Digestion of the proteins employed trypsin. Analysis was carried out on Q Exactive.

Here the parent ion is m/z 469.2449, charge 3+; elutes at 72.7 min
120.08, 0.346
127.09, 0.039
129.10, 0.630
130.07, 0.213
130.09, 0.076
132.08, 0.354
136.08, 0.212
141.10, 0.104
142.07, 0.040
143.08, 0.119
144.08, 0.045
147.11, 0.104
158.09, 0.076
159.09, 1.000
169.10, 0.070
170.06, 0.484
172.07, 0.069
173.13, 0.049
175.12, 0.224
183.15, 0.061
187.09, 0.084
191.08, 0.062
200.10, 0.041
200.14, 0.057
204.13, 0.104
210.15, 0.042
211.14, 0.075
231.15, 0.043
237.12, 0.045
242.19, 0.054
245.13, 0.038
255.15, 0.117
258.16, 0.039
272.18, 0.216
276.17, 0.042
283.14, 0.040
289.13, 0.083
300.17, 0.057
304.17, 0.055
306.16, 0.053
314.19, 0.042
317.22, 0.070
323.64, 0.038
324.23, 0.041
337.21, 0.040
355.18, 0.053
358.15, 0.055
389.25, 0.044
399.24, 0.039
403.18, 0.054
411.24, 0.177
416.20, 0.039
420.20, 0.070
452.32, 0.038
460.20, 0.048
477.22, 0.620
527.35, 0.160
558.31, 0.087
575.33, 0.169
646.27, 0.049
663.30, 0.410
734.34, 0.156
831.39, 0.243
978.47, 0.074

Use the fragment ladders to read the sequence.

The 3+ precursor ion, m/z 469.2449, has neutral mass 1404.713 Da.

The y-ion series, read from the C-terminus, with a start of 19.018 (water plus a proton):
y1 175.12: +156.10 = R
y2 306.16: +131.04 = M
y3 420.20: +114.04 = N
y4 477.22: +57.02 = G
y5 663.30: +186.08 = W
y6 734.34: +71.04 = A
y7 831.39: +97.05 = P
y8 978.47: +147.08 = F
From the last y ion to the intact peptide (MH+): 427.25 = an unresolved gap

The b series goes from the N-terminus, and its starting value is a proton (1.007):
b2 300.17: +299.16 = perhaps L/I + W (order unknown)
b4 575.33: +275.16 = perhaps F + K (order unknown)

Given the precursor mass, the b ion at 300.17 and the y ion at 978.47 break bonds that are 128.09 apart: K

These steps get as far as [299.16 Da]KFPAWGNMR, leaving the gaps open.

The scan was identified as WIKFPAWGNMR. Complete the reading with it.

WI weighs 299.163, for the gap of 299.16.
The whole peptide comes to 1404.712 Da, against 1404.713 measured.

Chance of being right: 99%
Fragment annotation: 175.12: y1; 306.16: y2; 420.20: y3; 477.22: y4; 663.30: y5; 734.34: y6; 831.39: y7; 416.20: y7(2+); 978.47: y8; 300.17: b2; 575.33: b4; 158.09: y1-17; 289.13: y2-17; 403.18: y3-17; 460.20: y4-17; 646.27: y5-17; 323.64: y5-17(2+); 411.24: b3-17; 558.31: b4-17; 272.18: a2; 141.10: PA-28 internal; 169.10: PA internal; 172.07: GN internal; 242.19: IK internal; 245.13: FP internal; 276.17: KF internal; 355.18: PAW internal; 358.15: WGN internal; 389.25: IKF internal; 120.08: immonium F; 159.09: immonium W